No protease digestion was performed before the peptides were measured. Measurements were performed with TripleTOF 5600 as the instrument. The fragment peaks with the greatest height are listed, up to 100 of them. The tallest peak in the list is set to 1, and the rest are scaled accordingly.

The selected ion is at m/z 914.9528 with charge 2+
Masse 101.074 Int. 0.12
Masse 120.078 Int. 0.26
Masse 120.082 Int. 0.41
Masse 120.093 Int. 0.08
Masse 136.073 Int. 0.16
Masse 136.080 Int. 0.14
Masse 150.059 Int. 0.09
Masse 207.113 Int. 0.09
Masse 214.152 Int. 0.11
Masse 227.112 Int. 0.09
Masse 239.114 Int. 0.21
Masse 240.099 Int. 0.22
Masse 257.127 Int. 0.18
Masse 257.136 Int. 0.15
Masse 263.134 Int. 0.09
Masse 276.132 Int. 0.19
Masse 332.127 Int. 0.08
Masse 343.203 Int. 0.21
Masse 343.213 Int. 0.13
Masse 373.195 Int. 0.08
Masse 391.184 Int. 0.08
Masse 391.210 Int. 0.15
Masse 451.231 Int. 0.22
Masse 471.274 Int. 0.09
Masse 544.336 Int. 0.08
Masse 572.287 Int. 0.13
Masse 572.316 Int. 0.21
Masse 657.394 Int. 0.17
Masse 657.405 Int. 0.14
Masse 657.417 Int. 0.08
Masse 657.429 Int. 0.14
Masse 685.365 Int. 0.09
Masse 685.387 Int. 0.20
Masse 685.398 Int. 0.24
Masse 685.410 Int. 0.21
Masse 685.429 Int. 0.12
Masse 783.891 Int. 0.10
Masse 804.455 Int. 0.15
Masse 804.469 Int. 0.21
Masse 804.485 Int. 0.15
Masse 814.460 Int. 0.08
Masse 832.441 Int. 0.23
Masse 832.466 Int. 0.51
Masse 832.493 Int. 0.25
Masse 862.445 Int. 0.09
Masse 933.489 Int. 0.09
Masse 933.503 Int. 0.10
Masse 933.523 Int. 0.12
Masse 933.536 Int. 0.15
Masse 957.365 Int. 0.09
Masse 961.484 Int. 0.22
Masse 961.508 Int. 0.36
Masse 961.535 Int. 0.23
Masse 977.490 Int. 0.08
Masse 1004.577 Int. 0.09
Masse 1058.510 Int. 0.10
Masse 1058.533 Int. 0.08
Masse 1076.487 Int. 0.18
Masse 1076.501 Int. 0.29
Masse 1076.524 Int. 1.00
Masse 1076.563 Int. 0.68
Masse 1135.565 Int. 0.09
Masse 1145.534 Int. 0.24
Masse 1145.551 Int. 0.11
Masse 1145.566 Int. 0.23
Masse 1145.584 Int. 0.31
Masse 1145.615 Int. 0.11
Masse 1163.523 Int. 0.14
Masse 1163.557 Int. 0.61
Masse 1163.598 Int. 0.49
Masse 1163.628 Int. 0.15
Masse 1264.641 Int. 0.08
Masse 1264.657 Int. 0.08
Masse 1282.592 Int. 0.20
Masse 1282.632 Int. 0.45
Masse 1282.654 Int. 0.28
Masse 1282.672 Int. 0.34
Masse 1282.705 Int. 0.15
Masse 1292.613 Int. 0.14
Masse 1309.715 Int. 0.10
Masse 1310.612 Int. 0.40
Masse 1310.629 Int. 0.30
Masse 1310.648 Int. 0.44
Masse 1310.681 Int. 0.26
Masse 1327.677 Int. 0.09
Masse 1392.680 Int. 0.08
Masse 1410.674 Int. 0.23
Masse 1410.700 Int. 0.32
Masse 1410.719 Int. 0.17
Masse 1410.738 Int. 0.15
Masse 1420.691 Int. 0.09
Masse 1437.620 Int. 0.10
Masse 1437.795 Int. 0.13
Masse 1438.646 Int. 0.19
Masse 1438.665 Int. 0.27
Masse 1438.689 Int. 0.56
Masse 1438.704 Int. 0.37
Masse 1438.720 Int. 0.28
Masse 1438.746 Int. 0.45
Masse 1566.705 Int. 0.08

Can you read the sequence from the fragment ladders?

In neutral form, the 2+ precursor at m/z 914.9528 has a mass of 1827.891 Da.

y ions read from the C-terminal end; the starting point is water plus a proton (19.018):
y1 150.059: +131.041 = M
y2 263.134: +113.075 = L/I
y3 391.210: +128.076 = Q
Remainder from the last y ion to MH+: 1437.69 = an open gap

The b ions, taken from the N-terminus, build up from a proton (1.007):
b? 343.213: +342.206 = an open gap
b? 471.274: +128.061 = Q
b? 572.316: +101.042 = T
b? 685.398: +113.082 = L/I
b? 832.466: +147.068 = F
b? 961.508: +129.042 = E
b? 1076.524: +115.016 = D
b? 1163.557: +87.033 = S
b? 1310.629: +147.072 = F
b? 1438.689: +128.060 = Q
MH+ less water exceeds the last b ion by 372.20, corresponding to an open gap

Combined: [342.206]QTLFEDSFQQLM. These steps give only the mass of each gap. Leu and Ile weigh the same, so both are written L.

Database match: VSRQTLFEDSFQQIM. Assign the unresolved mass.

342.206 Da is VSR, whose residues add up to 342.202.
Peptide mass: 1827.883 Da (calculated).

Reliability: almost certain, 99%
Fragment assignments: {"imm F": 120.082, "y1": 150.059, "y2": 263.134, "int. QTL": 343.203, "b3": 343.213, "y3-18": 373.195, "y3": 391.210, "b4": 471.274, "b5": 572.316, "a6": 657.405, "b6": 685.398, "b13(2+)": 783.891, "a7": 804.469, "b7-18": 814.460, "b7": 832.466, "a8": 933.523, "b8": 961.508, "b9-18": 1058.533, "b9": 1076.524, "a10": 1135.565, "b10-18": 1145.566, "b10": 1163.557, "a11": 1282.632, "b11-18": 1292.613, "b11": 1310.629, "a12": 1410.700, "b12-18": 1420.691, "b12": 1438.689, "b13": 1566.705}